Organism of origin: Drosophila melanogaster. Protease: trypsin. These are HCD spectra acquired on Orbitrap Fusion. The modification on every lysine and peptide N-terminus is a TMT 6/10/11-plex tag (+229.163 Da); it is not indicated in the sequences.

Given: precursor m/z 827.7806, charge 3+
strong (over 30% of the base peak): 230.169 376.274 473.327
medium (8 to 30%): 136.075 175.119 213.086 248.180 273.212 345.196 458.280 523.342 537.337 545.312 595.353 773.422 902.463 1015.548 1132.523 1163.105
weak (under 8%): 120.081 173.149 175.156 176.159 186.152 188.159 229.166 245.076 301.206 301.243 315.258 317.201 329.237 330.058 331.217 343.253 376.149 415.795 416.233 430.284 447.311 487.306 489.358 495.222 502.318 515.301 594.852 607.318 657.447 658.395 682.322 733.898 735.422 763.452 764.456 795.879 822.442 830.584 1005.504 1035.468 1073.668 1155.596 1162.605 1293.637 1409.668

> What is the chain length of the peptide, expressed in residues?
It has 15 residues.

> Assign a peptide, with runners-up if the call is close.
#1 DISLDEIYDDNEKPK (99%)

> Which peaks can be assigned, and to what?
intact tag 230.169
y1 376.274
y2 473.327
b1 345.196
b5 773.422
b6 902.463
b2 458.280
y5^2+ 537.337
imm Y 136.075
b3 545.312
b7 1015.548
a2 430.284
y3^2+ 415.795
b4 658.395
b9 1293.637
y6^2+ 594.852
a1 317.201
y3 830.584
y5 1073.668
internal-DE 245.076
y8^2+ 733.898
internal-EK 487.306

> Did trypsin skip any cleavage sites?
The peptide contains none.

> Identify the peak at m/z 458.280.
m/z 458.280 is b2: the first 2 residues (DI), charge 1+.

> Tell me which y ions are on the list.
y1, y2, y3, y5, y6 and y8.